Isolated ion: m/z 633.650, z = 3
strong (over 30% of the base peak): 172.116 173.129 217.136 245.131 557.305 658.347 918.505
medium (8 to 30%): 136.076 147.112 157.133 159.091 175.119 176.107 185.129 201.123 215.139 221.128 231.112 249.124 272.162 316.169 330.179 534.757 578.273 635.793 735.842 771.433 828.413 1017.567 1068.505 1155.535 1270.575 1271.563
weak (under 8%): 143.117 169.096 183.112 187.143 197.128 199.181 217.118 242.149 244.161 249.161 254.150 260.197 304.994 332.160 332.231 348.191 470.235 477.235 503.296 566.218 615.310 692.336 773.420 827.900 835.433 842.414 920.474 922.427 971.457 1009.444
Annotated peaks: y(1) +K at 147.112, y(2) +I at 260.197, y(4) +GW at 503.296, y(7) +SHN[Deamidated] at 842.414, y(8) +E at 971.457, y(9) +P at 1068.505, y(9)++ at 534.757, y(10) +S at 1155.535, y(10)++ at 578.273, y(11) +D at 1270.575, y(11)++ at 635.793, y(12)++ +I at 692.336, y(13)++ +S at 735.842, y(15)++ +AL at 827.900, b(2) +MI at 245.131, b(3) +A at 316.169, a(2) at 217.136, internal ALS-H2O at 254.150, internal ALS at 272.162, internal PESHN[Deamidated] at 566.218, W immonium at 159.091
Ranking:
- MIALSIDSPESHN[Deamidated]GWIK, highly likely
Modifications: deamidation on N13
Calculated mass: 1897.9244 Da
Bonds covered: 12 of 16
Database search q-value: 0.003
Observed mass: 1897.928 Da

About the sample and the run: Protease used: trypsin. The spectra come from Q Exactive HF-X, and fragmentation was by HCD.